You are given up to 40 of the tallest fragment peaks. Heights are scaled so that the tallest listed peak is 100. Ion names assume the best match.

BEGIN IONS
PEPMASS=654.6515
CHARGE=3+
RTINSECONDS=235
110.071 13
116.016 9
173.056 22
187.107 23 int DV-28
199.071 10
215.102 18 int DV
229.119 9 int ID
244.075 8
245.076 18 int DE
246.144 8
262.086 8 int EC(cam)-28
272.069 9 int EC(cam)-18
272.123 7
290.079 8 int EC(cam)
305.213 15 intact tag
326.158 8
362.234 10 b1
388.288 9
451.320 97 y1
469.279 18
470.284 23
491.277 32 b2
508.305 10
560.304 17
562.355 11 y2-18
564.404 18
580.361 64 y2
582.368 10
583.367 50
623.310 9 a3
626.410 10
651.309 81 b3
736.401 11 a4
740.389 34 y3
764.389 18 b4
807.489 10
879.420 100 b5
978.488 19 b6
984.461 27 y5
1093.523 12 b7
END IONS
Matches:
- (tmtpro)-GEC(cam)IDVDEC(cam)EK(tmtpro) - very strong
PTMs: a TMTpro tag on the N-terminus, carbamidomethylation on C3, carbamidomethylation on C9 and a TMTpro tag on K11
Chemical formula: C68[13C]14H134N16[15N]4O30S2
Error: -2.1 ppm
Share of listed intensity explained: 71%
Measured neutral mass: 1960.933 Da

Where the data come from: The origin of the sample is Homo sapiens. Urea lysis, LysC/trypsin digestion, HLB desalting, TMT labelling with a pooled internal standard per batch, high-pH reversed-phase offline fractionation, nano C18 180-min gradient, data-dependent HCD MS/MS on Orbitrap Astral. Peptides were generated by digestion with trypsin. Run on Orbitrap Astral, fragmented with HCD.